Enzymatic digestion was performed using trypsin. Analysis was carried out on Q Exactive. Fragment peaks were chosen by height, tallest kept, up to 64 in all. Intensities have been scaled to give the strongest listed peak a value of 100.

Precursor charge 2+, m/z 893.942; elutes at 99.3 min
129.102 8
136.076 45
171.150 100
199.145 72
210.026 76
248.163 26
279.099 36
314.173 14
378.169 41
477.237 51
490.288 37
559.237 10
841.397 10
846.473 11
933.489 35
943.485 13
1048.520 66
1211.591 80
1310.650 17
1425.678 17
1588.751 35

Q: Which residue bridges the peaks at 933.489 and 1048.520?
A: The gap comes to 115.031. The residue that fits is aspartate (D), residue mass 115.027.

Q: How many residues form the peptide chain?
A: 15 residues.

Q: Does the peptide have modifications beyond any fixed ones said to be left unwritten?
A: Nope.

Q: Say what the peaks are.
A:
- y1-H2O, 129.102
- Y immonium, 136.076
- a2, 171.150
- b2, 199.145
- y2, 248.163
- int. YD, 279.099
- int. VYD, 378.169
- b4, 477.237
- y4, 490.288
- y7, 846.473
- y8, 933.489
- y9, 1048.520
- y10, 1211.591
- y11, 1310.650
- y12, 1425.678
- y13, 1588.751

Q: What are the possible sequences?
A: VVYDVYDSNEILETK [0.99]

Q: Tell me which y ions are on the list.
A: y2, y4, y7, y8, y9, y10, y11, y12 and y13.

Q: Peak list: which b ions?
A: b2 and b4.

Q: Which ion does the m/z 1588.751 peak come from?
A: That peak, m/z 1588.751, is y13: the last 13 residues (YDVYDSNEILETK), charge 1+.

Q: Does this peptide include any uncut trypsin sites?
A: Missed cleavages: none.